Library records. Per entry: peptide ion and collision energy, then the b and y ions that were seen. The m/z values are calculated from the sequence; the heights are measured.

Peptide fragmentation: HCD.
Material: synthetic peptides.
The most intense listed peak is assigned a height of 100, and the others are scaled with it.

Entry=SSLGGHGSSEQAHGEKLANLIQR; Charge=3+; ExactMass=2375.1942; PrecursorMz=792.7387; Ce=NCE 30
> {919.4794, 100} = y17^2
> {1045.0303, 58} = y20^2
> {775.3531, 56} = b16^2
> {1141.6688, 43} = y10
> {711.3057, 40} = b15^2
> {827.5098, 36} = y7
> {539.2573, 35} = b6
> {639.8675, 33} = y11^2
> {714.4257, 30} = y6
> {1016.5196, 28} = y19^2
> {955.6047, 23} = y8
> {1098.4811, 23} = b12
> {890.9686, 23} = y16^2
> {988.0089, 21} = y18^2
> {175.1190, 19} = y1
> {416.2616, 16} = y3
> {571.3380, 13} = y10^2
> {847.4526, 13} = y15^2
> {643.3886, 13} = y5
> {618.2736, 13} = b13^2
> {646.7844, 11} = b14^2

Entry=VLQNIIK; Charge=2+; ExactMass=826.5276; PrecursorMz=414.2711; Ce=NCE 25
> {615.3824, 100} = y5
> {728.4665, 49} = y6
> {213.1598, 32} = b2
> {487.3239, 16} = y4
> {364.7369, 13} = y6^2
> {147.1128, 13} = y1
> {260.1969, 9} = y2
> {341.2183, 4} = b3
> {373.2809, 4} = y3
> {568.3453, 3} = b5
> {455.2613, 2} = b4
> {308.1949, 2} = y5^2
> {681.4294, 1} = b6
> {244.1656, 1} = y4^2

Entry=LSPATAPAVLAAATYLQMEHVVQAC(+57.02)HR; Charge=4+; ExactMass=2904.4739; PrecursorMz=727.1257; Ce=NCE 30
> {886.4220, 100} = y14^2
> {921.9406, 86} = y15^2
> {957.4591, 84} = y16^2
> {992.9777, 78} = y17^2
> {835.8981, 52} = y13^2
> {754.3665, 51} = y12^2
> {770.3726, 32} = y6
> {1049.5197, 30} = y18^2
> {1183.0989, 26} = y21^2
> {201.1234, 26} = b2
> {671.3042, 22} = y5
> {697.8245, 20} = y11^2
> {808.4564, 19} = b9
> {1006.4999, 18} = y8
> {1135.5425, 16} = y9
> {633.7952, 16} = y10^2
> {709.3879, 9} = b8
> {902.4598, 7} = y25^3
> {869.4410, 7} = y7
> {1266.5830, 6} = y10
> {541.2980, 5} = b6

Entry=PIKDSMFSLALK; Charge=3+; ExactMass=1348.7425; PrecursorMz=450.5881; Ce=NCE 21
> {531.3501, 100} = y5
> {678.4185, 86} = y6
> {626.8521, 33} = y11^2
> {570.3101, 28} = y10^2
> {339.7129, 27} = y6^2
> {444.3181, 26} = y4
> {672.3385, 21} = b6
> {410.2071, 19} = b7^2
> {331.2340, 17} = y3
> {336.6729, 16} = b6^2
> {147.1128, 15} = y1
> {545.7837, 10} = b10^2
> {266.1787, 9} = y5^2
> {453.7231, 7} = b8^2
> {260.1969, 7} = y2
> {819.4069, 6} = b7
> {1090.5602, 5} = b10
> {211.1441, 4} = b2
> {809.4590, 4} = y7
> {454.2660, 3} = b4
> {1011.5179, 3} = y9
> {906.4390, 3} = b8
> {510.2652, 2} = b9^2
> {541.2980, 2} = b5
> {271.1526, 2} = b5^2
> {405.2331, 2} = y7^2
> {222.6627, 2} = y4^2
> {602.3257, 2} = b11^2
> {227.6366, 1} = b4^2

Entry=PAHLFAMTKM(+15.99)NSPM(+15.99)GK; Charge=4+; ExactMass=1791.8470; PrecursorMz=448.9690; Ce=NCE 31
> {419.2401, 100} = b4
> {306.1561, 98} = b3
> {614.2802, 69} = y11^2
> {448.2224, 68} = y4
> {513.2413, 54} = y9^2
> {578.7616, 34} = y10^2
> {637.3456, 31} = b6
> {566.3085, 27} = b5
> {283.6579, 27} = b5^2
> {147.1128, 27} = y1
> {204.1343, 23} = y2
> {649.2974, 19} = y6
> {462.7175, 16} = y8^2
> {319.1765, 16} = b6^2
> {535.2545, 14} = y5
> {351.1697, 11} = y3
> {687.8143, 11} = y12^2
> {744.3564, 10} = y13^2
> {224.6149, 7} = y4^2
> {382.1929, 6} = b10^3

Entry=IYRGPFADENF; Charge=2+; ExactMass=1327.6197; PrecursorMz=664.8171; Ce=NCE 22
> {582.2776, 100} = b10^2
> {1049.5051, 83} = b9
> {280.1292, 47} = y2
> {805.4355, 45} = b7
> {920.4625, 41} = b8
> {734.3984, 35} = b6
> {525.2562, 33} = b9^2
> {1163.5480, 27} = b10
> {166.0863, 22} = y1
> {433.2558, 21} = b3
> {460.7349, 19} = b8^2
> {1052.4796, 19} = y9
> {896.3785, 12} = y8
> {524.1987, 11} = y4
> {595.2358, 10} = y5
> {409.1718, 9} = y3
> {277.1547, 8} = b2
> {1215.5430, 5} = y10
> {608.2751, 5} = y10^2
> {490.2773, 5} = b4
> {839.3570, 2} = y7
> {587.3300, 2} = b5
> {526.7434, 1} = y9^2

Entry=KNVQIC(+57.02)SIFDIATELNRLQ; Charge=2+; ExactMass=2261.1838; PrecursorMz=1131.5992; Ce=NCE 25
> {1058.5646, 100} = b18^2
> {1057.6000, 64} = y9
> {944.5160, 44} = y8
> {1205.5983, 41} = b10
> {583.3562, 34} = b5
> {943.5030, 31} = b8
> {1319.6954, 30} = y11
> {1067.5516, 29} = y18^2
> {1002.0226, 27} = b17^2
> {873.4789, 24} = y7
> {643.3886, 20} = y5
> {1090.5714, 20} = b9
> {1318.6824, 18} = b11
> {530.3045, 17} = y4
> {1172.6270, 16} = y10
> {342.2136, 13} = b3
> {743.3868, 11} = b6
> {147.0764, 10} = y1
> {470.2722, 9} = b4
> {772.4312, 9} = y6
> {830.4189, 7} = b7

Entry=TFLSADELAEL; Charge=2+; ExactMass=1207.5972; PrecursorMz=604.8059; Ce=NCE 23
> {132.1019, 100} = y1
> {948.4673, 56} = b9
> {877.4302, 49} = b8
> {249.1234, 34} = b2
> {261.1445, 33} = y2

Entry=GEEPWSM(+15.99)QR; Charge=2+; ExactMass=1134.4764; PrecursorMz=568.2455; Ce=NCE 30
> {410.6922, 100} = y6^2
> {820.3770, 58} = y6
> {187.0713, 41} = b2
> {537.2449, 35} = y4
> {723.3243, 22} = y5
> {450.2129, 7} = y3
> {316.1139, 6} = b3
> {362.1658, 5} = y5^2
> {949.4196, 5} = y7
> {303.1775, 5} = y2
> {175.1190, 5} = y1
> {475.2134, 1} = y7^2
> {599.2460, 1} = b5
> {413.1667, 1} = b4

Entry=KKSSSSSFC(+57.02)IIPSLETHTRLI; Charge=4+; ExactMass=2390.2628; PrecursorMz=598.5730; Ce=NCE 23
> {583.8300, 100} = y10^2
> {640.3721, 28} = y11^2
> {613.3159, 28} = b11^2
> {556.7739, 24} = b10^2
> {696.9141, 17} = y12^2
> {776.9294, 16} = y13^2
> {500.2318, 15} = b9^2
> {518.2887, 11} = y13^3
> {518.2933, 11} = b5
> {567.3115, 8} = y14^3
> {389.5558, 7} = y10^3
> {420.2165, 6} = b8^2
> {132.1019, 6} = y1
> {129.1022, 4} = b2^2
> {692.3574, 4} = b7
> {839.4258, 4} = b8
> {427.2505, 3} = y11^3
> {1166.6528, 2} = y10
> {1112.5405, 2} = b10
> {850.4636, 2} = y14^2
> {999.4564, 2} = b9
> {535.3036, 2} = y9^2
> {370.7243, 2} = y6^2
> {826.4216, 1} = b15^2
> {502.3347, 1} = y4
> {596.3222, 1} = y15^3
> {740.4413, 1} = y6
> {320.2005, 1} = y5^2
> {491.7876, 1} = y8^2
> {869.4839, 1} = y7
> {346.6823, 1} = b7^2
> {639.3937, 1} = y5
> {245.1860, 1} = y2
> {401.2871, 1} = y3

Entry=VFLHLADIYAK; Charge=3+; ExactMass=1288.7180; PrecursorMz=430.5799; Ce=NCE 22
> {595.8320, 100} = y10^2
> {522.2979, 56} = y9^2
> {465.7558, 35} = y8^2
> {793.4454, 14} = y7
> {680.3614, 10} = y6
> {247.1441, 7} = b2
> {609.3243, 6} = y5
> {494.2973, 5} = y4
> {381.2133, 4} = y3
> {930.5043, 3} = y8
> {147.1128, 3} = y1
> {218.1499, 3} = y2
> {497.2871, 3} = b4
> {796.4352, 3} = b7
> {909.5193, 1} = b8
> {305.6892, 1} = b5^2
> {398.7213, 1} = b7^2
> {397.2263, 1} = y7^2
> {249.1472, 1} = b4^2
> {247.6523, 1} = y4^2
> {341.2078, 1} = b6^2
> {1072.5826, 1} = b9
> {305.1658, 1} = y5^2
> {340.6843, 1} = y6^2
> {191.1103, 1} = y3^2
> {455.2633, 1} = b8^2
> {360.2282, 1} = b3

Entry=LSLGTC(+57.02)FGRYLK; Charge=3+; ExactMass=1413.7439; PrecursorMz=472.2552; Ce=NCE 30
> {472.2766, 100} = b5
> {551.2791, 56} = y9^2
> {651.3372, 54} = y11^2
> {607.8212, 39} = y10^2
> {201.1234, 38} = b2
> {147.1128, 26} = y1
> {783.4512, 23} = y6
> {1101.5510, 22} = y9
> {636.3828, 20} = y5
> {943.4818, 16} = y7
> {522.7684, 15} = y8^2
> {260.1969, 7} = y2
> {1044.5295, 6} = y8
> {1155.5615, 5} = b10
> {423.2602, 2} = y3